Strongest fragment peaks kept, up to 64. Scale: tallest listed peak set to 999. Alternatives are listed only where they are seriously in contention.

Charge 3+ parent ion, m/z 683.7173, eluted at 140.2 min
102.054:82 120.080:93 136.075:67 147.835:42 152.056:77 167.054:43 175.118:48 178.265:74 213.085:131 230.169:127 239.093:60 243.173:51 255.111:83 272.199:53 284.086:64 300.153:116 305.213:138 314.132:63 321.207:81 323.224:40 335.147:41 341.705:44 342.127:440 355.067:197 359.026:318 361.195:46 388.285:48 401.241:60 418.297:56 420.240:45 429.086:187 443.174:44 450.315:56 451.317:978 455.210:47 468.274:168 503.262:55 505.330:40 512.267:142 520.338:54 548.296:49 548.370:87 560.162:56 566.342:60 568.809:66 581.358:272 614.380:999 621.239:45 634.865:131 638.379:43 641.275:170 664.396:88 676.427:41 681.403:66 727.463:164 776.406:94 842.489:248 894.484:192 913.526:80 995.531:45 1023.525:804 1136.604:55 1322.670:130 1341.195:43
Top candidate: [TMTpro]-YITPDQ[Deamidated]LADLYK[TMTpro] 0.99
Elemental formula: C83[13C]14H151N15[15N]4O28 | Precursor neutral mass: 2048.130 Da
Assigned peaks:
614.380	y2
451.317	y1
1023.525	b6
342.127	internal-PDQ[Deamidated]
581.358	b2
842.489	y4
894.484	b5
641.275	internal-PDQ[Deamidated]LAD
468.274	b1
727.463	y3
305.213	tag ion
213.085	internal-PD
1322.670	b9
300.153	internal-LAD
664.396	b3-H2O
913.526	y5
136.075	imm Y
314.132	internal-TPD
1136.604	b7
455.210	internal-PDQ[Deamidated]L
995.531	a6
443.174	internal-TPDQ[Deamidated]

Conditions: Conditions of this sample: fraction: 1. Protein cleavage by trypsin. Fragment ions were generated by HCD.